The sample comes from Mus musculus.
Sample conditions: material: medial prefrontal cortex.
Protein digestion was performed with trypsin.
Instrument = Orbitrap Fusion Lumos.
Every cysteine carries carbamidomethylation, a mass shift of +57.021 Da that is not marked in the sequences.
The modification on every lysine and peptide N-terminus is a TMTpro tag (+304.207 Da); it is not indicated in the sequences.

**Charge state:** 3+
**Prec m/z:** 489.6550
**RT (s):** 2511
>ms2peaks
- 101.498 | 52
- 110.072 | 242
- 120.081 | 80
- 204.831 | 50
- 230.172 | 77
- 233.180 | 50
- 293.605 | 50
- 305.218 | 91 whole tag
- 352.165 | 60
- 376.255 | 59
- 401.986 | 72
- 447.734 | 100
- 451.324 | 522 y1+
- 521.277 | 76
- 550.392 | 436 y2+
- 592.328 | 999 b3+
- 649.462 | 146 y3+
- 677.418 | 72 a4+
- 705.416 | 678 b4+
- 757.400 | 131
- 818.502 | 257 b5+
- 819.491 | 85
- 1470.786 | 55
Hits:
- TADLLVVK, probability 99%
Formula: C55[13C]14H121N11[15N]4O18
Intensity explained: 72%
Measured neutral mass: 1465.943 Da